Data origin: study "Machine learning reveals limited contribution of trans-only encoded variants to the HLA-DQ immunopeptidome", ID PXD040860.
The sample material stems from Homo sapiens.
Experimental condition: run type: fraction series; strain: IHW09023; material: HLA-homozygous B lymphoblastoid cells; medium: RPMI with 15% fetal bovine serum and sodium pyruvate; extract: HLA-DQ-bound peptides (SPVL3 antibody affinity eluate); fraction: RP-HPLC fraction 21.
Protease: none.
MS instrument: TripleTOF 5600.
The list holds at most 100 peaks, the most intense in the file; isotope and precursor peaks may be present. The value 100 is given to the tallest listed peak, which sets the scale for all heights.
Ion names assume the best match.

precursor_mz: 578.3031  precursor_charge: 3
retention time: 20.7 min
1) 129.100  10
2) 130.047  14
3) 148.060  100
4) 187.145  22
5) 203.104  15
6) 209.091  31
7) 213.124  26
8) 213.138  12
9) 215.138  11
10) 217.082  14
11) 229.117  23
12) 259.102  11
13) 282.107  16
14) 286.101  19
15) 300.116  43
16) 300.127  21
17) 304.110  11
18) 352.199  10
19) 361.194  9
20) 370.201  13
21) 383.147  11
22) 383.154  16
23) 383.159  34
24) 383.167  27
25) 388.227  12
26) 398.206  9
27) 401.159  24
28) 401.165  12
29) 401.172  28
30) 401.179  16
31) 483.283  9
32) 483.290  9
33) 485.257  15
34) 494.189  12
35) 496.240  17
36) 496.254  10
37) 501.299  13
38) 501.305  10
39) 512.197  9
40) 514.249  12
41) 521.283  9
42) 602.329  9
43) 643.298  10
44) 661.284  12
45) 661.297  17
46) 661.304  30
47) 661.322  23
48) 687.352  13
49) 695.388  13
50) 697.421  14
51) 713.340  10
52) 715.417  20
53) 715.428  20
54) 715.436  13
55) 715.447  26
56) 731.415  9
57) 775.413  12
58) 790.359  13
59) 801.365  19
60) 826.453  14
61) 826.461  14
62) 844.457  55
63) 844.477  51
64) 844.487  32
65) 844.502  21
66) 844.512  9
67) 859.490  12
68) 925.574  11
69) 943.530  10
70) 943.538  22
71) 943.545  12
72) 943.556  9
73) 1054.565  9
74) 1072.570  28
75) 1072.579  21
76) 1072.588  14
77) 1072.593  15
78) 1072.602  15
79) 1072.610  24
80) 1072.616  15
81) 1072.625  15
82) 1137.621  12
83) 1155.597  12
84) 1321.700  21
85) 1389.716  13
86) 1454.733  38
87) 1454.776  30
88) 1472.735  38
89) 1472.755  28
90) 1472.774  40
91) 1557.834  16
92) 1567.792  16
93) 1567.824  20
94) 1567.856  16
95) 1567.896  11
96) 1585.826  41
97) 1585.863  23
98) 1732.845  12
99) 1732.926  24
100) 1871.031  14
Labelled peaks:
y1 +E: 148.060
y6: 661.304
b5: 501.305
b7 +TL: 715.436
b8 +E: 844.477
b9 +V: 943.545
b10 +E: 1072.588
b14: 1472.755
b15 +I: 1585.826
y6-H2O: 643.298
b5-H2O: 483.290
b7-H2O: 697.421
b8-H2O: 826.461
b10-H2O: 1054.565
b14-H2O: 1454.733
b15-H2O: 1567.824
a15: 1557.834
PSDT internal: 401.165
PSDTI internal: 514.249
Sequences that fit:
#1 TGKTITLEVEPSDTIE (90%)
Mods: none | Monoisotopic mass: 1731.8778 Da | Matched intensity: 24% | Precursor neutral mass: 1731.887 Da | Residues the ladder does not order: T1-I5, T6-L7, P11-T14